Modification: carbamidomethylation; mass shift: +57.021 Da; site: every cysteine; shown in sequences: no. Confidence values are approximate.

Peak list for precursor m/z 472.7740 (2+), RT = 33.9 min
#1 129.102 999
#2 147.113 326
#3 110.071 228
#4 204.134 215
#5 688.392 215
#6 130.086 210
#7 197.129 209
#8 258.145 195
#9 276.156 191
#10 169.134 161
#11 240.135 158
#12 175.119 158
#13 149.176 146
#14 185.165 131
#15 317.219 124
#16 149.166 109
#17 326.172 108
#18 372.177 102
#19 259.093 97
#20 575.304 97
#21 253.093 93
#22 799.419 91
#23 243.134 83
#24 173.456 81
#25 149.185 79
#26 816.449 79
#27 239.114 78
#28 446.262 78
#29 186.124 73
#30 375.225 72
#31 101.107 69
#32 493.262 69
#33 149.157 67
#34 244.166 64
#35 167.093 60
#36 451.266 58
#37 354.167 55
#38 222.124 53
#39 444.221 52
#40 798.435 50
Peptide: KQIEELGK
How sure: very strong, 99%
Modified residues: none
Formula: C41H73N11O14
Precursor error: -0.4 ppm
Share of listed intensity explained: 53%
Bonds covered: 7 of 7
Protein's organism: Fusobacterium nucleatum
Residues whose order the peaks leave open: none
Assignments: 101.11 (a1) | 129.10 (y1-18) | 130.09 (y1-17) | 147.11 (y1) | 186.12 (y2-18) | 204.13 (y2) | 240.14 (b2-17) | 317.22 (y3) | 354.17 (int(IEE-18)) | 372.18 (int(IEE)) | 446.26 (y4) | 575.30 (y5) | 688.39 (y6) | 798.44 (b7) | 799.42 (y7-17) | 816.45 (y7)

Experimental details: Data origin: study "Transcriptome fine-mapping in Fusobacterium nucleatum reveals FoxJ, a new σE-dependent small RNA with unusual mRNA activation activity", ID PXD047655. The biological source of the sample is Fusobacterium nucleatum subsp. nucleatum ATCC 23726. Conditions of this sample: strain: ATCC 23726; material: cells; genome: NZ_CP028109.1. Peptides were generated by digestion with trypsin. The instrument was Orbitrap Fusion, and the fragmentation method was HCD.